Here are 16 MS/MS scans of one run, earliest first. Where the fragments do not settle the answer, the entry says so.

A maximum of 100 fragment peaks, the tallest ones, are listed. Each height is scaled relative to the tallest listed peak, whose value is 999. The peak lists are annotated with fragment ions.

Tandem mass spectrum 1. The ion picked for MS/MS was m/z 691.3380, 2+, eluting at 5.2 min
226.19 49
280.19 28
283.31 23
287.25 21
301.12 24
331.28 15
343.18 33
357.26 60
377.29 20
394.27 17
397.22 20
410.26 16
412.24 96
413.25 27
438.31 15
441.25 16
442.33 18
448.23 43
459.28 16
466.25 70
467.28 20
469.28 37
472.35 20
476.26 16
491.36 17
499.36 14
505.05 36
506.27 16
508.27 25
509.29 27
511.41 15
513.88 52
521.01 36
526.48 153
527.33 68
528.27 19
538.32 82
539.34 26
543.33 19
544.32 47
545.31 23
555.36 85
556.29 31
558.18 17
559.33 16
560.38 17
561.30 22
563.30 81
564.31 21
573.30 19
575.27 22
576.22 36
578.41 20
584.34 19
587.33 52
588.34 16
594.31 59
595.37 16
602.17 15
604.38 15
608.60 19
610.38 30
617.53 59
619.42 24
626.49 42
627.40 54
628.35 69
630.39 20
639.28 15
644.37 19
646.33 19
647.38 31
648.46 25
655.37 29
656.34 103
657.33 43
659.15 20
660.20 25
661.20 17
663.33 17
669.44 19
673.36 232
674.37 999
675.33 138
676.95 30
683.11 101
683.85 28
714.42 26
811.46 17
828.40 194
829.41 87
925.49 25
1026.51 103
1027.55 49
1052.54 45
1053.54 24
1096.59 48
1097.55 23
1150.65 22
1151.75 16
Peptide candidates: no reliable match

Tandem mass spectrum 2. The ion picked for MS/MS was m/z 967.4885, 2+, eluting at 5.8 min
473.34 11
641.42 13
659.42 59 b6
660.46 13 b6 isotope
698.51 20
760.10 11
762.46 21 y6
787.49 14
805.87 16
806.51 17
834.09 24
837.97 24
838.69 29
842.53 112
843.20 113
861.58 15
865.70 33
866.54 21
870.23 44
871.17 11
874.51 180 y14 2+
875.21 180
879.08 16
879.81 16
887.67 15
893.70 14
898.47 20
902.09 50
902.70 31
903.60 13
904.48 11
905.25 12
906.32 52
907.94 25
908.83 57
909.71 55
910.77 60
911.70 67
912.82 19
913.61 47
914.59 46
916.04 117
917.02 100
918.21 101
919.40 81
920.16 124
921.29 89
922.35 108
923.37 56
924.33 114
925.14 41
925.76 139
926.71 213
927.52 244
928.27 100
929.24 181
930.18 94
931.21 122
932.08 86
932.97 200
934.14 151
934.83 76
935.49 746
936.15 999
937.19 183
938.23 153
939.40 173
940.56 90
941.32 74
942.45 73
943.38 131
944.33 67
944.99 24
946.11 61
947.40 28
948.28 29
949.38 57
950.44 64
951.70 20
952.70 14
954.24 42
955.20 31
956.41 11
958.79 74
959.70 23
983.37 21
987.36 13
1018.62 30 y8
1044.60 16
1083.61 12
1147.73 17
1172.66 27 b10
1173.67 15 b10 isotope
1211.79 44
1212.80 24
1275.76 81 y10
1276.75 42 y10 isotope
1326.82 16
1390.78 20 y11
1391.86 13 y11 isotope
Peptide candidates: {"ADTQKDKEQKRM(ox)AQQL": "good"}
Formula: C78H136N26O29S
Monoisotopic mass: 1932.9687 Da
Bonds covered: 5 of 15
Order taken from the database: A1-D2, T3-K5, K7-E8, Q9-K10, R11-L16

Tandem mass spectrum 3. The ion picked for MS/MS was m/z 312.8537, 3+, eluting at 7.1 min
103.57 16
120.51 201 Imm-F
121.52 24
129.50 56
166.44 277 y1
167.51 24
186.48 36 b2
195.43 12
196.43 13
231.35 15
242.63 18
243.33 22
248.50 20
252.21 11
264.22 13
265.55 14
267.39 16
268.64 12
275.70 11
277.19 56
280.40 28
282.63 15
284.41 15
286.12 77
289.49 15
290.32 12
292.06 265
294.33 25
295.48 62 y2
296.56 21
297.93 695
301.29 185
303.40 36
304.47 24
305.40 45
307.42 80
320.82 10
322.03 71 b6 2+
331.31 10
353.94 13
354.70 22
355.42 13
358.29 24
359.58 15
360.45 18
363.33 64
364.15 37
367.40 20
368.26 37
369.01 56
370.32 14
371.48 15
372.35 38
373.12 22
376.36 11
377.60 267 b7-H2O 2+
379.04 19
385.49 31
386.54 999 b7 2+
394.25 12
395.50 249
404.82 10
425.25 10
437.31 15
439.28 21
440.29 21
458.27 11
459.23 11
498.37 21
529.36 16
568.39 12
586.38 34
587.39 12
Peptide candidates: {"GKKSKLEF": "good"}
Formula: C43H73N11O12
Monoisotopic mass: 935.5440 Da
Bonds covered: 3 of 7
Order taken from the database: G1-K2, K3-L6

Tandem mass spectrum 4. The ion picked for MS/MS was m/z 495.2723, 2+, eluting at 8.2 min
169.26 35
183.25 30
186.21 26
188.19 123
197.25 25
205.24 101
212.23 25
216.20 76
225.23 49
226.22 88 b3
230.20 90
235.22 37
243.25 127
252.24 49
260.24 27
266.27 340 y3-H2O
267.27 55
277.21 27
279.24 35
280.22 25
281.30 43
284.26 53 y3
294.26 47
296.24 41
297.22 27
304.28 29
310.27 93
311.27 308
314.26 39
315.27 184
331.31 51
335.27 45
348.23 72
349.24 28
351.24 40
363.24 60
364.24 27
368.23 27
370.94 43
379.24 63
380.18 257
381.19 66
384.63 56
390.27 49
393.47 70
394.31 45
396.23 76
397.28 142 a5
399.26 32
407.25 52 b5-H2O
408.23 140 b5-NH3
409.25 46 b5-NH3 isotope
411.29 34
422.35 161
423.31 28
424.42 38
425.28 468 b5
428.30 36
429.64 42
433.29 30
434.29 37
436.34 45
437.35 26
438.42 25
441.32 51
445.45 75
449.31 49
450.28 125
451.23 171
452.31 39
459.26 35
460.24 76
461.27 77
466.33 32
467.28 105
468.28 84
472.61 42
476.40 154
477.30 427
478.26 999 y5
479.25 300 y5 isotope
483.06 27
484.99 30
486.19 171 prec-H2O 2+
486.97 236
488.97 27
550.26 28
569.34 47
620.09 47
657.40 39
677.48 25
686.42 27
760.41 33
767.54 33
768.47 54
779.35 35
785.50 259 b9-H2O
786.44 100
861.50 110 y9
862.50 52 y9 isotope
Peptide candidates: {"GAPKASPPPPA": "good"}
Formula: C45H72N12O13
Monoisotopic mass: 988.5342 Da
Bonds covered: 5 of 10
Order taken from the database: G1-A2, K4-A5, P9-A11

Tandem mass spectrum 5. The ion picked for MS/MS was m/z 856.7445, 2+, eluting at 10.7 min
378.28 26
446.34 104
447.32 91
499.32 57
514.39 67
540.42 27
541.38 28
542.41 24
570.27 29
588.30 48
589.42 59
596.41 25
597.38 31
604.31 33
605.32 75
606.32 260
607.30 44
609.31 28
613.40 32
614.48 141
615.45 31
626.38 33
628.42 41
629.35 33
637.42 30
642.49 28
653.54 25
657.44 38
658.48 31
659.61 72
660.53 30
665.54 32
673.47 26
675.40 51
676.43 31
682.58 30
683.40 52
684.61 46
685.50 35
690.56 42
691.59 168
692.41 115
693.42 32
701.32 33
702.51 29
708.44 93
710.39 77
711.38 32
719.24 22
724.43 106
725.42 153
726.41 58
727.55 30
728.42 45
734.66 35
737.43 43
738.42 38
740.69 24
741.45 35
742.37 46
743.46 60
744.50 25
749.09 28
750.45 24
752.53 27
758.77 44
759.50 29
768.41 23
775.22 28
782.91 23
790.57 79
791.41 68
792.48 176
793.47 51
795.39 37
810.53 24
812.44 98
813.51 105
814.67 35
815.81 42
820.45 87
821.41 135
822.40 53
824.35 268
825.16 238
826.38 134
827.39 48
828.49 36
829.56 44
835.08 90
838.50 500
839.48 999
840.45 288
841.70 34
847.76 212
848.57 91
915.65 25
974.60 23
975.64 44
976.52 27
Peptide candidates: unassigned

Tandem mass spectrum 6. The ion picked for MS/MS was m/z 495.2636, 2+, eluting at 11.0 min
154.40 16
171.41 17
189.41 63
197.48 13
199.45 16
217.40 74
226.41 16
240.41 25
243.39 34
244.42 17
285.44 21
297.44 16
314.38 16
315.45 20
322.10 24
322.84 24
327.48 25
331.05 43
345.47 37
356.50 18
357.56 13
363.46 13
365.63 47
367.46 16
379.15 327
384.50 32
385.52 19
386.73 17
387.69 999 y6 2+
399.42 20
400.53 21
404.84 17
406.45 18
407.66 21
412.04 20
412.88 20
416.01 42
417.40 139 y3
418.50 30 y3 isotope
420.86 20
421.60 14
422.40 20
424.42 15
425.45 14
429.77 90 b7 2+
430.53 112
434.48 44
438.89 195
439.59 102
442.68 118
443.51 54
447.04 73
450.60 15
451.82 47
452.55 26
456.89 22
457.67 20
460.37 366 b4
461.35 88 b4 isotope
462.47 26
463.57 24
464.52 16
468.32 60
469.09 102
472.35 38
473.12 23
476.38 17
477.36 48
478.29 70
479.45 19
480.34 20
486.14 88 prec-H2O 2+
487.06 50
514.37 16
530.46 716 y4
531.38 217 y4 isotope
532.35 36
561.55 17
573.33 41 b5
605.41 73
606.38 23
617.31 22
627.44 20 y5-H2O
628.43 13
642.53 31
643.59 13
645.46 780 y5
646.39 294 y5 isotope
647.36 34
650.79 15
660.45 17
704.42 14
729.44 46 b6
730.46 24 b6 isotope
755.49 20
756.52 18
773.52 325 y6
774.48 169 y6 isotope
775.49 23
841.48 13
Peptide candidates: {"SEKDLREL": "good"}
Formula: C41H72N12O16
Monoisotopic mass: 988.5189 Da
Bonds covered: 6 of 7
Order taken from the database: S1-E2

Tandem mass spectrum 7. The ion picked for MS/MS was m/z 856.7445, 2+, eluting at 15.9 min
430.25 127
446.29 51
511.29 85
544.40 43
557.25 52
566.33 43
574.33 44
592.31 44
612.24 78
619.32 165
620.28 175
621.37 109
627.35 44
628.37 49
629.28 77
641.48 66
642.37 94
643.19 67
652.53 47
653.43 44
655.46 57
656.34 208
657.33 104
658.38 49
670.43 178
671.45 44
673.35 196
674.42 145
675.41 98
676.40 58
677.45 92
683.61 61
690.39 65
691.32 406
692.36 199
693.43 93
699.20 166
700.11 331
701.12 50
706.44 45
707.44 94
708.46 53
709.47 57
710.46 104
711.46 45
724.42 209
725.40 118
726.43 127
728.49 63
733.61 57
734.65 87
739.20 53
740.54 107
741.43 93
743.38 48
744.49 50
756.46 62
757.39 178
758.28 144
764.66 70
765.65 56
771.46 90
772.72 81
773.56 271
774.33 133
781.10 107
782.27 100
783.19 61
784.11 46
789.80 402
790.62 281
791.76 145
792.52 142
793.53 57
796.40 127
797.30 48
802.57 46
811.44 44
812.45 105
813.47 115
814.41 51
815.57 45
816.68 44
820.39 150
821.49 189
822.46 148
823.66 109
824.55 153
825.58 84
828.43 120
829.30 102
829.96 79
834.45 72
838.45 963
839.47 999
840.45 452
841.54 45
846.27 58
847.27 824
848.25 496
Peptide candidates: unknown

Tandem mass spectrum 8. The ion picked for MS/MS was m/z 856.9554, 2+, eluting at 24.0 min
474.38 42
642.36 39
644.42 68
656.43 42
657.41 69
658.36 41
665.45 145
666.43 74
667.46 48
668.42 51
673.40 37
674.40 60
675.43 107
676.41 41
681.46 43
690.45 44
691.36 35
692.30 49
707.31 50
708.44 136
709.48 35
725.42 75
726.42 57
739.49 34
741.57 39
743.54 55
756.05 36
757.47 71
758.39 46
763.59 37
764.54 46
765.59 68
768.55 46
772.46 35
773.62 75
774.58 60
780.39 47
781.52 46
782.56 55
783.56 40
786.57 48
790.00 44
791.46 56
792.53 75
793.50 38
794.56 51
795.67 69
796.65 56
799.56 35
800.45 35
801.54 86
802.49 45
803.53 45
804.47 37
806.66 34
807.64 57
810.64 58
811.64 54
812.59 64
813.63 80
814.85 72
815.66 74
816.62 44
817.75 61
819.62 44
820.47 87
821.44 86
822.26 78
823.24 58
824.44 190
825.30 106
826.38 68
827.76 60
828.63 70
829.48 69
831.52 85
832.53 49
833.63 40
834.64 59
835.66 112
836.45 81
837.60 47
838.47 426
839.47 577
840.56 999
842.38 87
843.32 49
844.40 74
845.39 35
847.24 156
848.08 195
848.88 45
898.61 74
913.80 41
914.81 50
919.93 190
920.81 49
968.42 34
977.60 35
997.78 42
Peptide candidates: no reliable match

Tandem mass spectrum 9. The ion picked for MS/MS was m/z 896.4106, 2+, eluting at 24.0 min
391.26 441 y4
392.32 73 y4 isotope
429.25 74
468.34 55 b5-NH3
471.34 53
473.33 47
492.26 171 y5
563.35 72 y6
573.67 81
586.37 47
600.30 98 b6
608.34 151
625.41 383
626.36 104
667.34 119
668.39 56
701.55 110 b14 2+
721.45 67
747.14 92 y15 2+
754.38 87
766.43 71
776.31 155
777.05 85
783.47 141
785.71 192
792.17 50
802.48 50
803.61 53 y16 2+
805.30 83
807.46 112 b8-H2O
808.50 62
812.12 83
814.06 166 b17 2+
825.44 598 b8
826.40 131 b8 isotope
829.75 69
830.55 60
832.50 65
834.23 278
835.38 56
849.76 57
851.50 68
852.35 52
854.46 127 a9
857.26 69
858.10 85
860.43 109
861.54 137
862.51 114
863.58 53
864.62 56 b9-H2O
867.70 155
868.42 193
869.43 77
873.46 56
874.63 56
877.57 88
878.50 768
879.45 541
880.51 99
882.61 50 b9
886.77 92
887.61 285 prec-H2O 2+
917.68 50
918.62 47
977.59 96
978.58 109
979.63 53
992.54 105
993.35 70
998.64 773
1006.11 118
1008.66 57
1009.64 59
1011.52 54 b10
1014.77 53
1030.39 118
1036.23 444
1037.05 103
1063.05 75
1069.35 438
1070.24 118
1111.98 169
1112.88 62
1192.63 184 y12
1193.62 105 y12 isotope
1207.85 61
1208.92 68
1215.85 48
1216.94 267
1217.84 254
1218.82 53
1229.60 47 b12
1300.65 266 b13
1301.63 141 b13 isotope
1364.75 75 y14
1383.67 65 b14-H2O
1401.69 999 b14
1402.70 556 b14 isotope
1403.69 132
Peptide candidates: {"DALQGDPKGEM(ox)AATPAGF": "firm"}
Formula: C76H118N20O28S
Monoisotopic mass: 1790.8145 Da
Bonds covered: 11 of 17
Order taken from the database: D1-A2, G5-D6, P7-K8, M11-A12, P15-G17

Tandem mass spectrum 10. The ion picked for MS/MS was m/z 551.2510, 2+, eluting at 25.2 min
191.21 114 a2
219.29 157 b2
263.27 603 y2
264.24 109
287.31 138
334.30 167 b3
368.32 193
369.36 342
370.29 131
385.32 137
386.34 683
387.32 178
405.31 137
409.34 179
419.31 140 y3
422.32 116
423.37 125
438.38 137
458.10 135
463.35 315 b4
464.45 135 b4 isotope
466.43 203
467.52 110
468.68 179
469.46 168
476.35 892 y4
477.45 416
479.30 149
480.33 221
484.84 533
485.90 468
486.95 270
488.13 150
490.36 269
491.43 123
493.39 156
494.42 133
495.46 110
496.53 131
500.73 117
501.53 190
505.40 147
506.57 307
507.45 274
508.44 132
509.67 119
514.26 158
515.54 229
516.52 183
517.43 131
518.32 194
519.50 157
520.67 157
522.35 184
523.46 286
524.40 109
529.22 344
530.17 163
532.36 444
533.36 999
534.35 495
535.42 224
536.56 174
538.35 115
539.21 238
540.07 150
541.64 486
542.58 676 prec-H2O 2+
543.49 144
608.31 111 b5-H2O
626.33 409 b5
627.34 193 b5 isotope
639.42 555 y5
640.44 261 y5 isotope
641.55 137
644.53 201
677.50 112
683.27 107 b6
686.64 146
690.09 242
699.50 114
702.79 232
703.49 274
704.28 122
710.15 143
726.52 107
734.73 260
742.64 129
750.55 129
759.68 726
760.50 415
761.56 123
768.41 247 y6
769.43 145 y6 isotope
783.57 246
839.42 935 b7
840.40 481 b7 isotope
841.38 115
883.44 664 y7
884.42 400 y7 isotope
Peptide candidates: {"AFDEYGRPF": "firm"}
Formula: C52H68N12O15
Monoisotopic mass: 1100.4927 Da
Bonds covered: 6 of 8
Order taken from the database: A1-F2, P8-F9

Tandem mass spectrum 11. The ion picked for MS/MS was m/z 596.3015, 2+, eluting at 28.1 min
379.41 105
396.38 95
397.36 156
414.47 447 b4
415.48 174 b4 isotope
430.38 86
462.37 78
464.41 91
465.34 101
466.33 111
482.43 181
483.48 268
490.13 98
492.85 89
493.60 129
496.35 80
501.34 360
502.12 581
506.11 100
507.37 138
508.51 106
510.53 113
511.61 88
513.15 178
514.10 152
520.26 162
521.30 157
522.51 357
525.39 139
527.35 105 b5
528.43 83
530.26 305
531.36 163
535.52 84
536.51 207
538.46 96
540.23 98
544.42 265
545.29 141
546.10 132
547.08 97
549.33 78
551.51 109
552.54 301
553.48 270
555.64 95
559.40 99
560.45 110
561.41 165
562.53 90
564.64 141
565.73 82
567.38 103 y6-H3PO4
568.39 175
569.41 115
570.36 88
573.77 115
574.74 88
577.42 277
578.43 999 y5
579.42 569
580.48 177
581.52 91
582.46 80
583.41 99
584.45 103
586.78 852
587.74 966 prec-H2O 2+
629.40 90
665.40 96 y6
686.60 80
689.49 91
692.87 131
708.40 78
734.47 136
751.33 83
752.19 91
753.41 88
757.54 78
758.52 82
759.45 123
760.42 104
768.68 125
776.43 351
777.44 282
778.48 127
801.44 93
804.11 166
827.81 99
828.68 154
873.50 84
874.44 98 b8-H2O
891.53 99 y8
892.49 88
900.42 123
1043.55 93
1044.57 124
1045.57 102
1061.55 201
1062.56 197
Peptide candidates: {"SNVLLST(ph)PAPL": "speculative", "SNVLLS(ph)TPAPL": "speculative"}
The fragments leave the site open.

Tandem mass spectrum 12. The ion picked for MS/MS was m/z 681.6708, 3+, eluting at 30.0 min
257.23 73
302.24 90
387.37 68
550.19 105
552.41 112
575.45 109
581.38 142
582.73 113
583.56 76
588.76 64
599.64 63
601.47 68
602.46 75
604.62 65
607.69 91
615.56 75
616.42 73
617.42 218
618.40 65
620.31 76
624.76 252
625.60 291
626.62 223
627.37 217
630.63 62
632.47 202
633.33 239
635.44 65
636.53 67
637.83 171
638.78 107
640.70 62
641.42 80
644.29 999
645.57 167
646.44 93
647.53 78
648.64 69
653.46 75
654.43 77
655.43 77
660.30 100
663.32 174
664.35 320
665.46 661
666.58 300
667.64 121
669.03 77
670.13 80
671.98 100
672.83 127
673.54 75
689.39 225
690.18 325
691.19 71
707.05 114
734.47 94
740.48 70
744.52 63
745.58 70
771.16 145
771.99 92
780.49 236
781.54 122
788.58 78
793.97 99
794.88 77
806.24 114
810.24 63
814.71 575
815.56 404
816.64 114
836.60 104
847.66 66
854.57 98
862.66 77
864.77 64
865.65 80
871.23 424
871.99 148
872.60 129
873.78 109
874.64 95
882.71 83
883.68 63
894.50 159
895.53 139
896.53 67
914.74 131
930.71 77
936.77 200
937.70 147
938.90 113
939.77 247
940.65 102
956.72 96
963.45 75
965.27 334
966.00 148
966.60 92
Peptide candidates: unknown

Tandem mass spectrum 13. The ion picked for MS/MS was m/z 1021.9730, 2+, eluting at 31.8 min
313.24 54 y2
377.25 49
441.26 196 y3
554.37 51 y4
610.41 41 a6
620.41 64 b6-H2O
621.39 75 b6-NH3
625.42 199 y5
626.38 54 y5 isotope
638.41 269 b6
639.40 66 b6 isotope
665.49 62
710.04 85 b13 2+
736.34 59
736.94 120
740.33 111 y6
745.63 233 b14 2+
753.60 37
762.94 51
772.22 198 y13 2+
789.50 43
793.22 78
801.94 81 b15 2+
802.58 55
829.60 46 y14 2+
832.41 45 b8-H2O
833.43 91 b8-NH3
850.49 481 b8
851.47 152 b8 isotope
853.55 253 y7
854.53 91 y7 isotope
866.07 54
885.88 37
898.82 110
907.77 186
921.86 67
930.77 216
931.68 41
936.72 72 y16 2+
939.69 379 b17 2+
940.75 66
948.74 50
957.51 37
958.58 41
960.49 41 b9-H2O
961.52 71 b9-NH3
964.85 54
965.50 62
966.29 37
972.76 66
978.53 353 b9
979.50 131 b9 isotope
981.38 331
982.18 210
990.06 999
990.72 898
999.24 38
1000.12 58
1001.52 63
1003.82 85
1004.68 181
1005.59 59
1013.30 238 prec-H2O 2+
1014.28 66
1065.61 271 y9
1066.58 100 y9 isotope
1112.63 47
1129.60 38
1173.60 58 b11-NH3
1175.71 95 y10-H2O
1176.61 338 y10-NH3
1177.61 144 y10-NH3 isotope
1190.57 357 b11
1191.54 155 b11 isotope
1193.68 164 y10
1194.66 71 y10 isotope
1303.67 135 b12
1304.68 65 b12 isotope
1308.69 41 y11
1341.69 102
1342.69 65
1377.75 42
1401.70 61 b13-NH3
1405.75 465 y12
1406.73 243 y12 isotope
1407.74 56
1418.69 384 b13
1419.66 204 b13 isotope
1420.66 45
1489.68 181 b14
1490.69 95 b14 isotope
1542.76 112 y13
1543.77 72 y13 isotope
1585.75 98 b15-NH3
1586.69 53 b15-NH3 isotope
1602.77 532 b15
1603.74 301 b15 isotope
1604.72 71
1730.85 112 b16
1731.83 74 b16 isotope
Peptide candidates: {"NGTLDHPDQPDLDAIKM(ox)F": "firm"}
Formula: C88H135N23O31S
Monoisotopic mass: 2041.9415 Da
Bonds covered: 14 of 17
Order taken from the database: N1-G2, T3-L4, P10-D11

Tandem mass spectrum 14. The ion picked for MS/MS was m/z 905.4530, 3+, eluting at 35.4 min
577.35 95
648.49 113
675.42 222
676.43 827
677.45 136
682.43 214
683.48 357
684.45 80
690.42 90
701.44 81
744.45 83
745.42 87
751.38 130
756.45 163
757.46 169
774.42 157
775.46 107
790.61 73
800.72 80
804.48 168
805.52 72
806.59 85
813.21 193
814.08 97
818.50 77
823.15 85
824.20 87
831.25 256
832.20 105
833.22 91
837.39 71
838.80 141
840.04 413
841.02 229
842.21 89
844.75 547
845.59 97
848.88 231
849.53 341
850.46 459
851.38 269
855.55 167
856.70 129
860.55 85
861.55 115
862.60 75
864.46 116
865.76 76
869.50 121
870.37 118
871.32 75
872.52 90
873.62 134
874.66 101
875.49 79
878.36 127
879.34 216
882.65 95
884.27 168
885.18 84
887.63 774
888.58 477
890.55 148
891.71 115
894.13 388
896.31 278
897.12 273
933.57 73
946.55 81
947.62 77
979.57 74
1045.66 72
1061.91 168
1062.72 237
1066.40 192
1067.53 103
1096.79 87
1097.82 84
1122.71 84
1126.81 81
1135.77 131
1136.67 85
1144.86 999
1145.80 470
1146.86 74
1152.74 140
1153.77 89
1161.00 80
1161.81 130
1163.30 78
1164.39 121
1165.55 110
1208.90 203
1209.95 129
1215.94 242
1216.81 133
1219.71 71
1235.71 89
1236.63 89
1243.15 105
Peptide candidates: not identified

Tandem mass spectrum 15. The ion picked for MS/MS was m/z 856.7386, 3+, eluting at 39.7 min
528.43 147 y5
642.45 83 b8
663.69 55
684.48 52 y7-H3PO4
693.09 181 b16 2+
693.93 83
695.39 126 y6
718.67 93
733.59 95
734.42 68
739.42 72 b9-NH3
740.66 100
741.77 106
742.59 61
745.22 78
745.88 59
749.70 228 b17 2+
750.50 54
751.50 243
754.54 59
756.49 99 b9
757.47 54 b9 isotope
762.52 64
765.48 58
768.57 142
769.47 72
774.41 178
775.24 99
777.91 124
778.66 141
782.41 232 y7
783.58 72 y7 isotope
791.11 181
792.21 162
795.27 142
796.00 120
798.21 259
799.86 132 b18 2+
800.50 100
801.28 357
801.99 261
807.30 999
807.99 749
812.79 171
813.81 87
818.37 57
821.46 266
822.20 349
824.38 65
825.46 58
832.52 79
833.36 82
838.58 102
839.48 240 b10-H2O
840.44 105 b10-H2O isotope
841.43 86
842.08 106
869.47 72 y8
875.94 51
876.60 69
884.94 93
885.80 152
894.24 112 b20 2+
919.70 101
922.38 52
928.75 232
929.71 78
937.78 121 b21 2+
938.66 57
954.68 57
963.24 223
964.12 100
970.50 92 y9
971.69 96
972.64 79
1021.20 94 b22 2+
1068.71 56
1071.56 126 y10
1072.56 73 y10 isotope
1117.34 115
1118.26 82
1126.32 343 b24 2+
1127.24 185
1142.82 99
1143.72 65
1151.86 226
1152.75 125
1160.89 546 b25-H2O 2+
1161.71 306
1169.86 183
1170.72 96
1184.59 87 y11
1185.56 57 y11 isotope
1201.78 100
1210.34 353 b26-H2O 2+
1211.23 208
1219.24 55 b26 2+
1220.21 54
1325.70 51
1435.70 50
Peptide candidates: {"AAAASAAQNTPSGTNALTTSSS(ph)PLSVL": "fair"}

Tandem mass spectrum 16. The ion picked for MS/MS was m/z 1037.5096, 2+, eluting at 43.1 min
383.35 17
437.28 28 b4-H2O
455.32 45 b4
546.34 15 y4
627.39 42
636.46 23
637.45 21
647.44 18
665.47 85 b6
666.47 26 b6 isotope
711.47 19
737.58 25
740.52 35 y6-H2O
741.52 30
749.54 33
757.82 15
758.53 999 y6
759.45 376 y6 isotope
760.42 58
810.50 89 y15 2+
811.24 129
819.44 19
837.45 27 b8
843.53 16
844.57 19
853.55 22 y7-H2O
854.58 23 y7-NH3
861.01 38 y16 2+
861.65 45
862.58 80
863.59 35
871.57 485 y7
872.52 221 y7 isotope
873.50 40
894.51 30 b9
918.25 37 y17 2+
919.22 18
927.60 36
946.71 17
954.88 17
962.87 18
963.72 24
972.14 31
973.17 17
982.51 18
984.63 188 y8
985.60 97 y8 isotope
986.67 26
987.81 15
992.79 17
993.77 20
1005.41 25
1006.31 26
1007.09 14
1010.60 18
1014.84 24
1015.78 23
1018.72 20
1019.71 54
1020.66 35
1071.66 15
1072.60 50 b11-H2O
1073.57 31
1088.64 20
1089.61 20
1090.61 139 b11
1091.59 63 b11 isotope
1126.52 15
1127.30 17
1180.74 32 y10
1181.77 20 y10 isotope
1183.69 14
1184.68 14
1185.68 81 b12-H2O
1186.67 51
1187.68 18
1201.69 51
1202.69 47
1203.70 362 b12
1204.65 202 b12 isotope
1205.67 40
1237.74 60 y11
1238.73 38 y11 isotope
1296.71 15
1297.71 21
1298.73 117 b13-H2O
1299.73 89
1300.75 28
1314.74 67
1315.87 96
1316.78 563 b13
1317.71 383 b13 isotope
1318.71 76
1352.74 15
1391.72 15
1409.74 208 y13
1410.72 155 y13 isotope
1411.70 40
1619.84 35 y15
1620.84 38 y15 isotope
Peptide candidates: {"(pyro)-QQNTPIGDGPVLLPDNHYL": "firm"}
Formula: C93H140N24O30
Monoisotopic mass: 2073.0167 Da
Bonds covered: 10 of 18
Order taken from the database: Q1-Q2, P5-I6, G7-D8, P10-V11, P14-D15, N16-L19

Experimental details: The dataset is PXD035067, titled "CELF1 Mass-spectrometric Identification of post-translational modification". Organism of origin: Homo sapiens. GFP-trap immunoprecipitation of GFP-CELF1, SDS-PAGE gel excision (50-120 kDa), trypsin or chymotrypsin digestion; nano-LC C18 45 min gradient, Orbitrap Fusion Lumos DDA top 30, CID ion trap MS/MS; Mascot search with phospho and GlyGly modifications. Experimental condition: strain: MCF-10A; material: cells, GFP-CELF1 immunoprecipitate gel band; genotype: overexpression of GFP-tagged wild-type CELF1; extract: chymotrypsin digest. Digestion protease: chymotrypsin. Peptides were fragmented with CID and the spectra were recorded on Orbitrap Fusion Lumos. Fragment masses are of low resolution, good to about 0.5 m/z.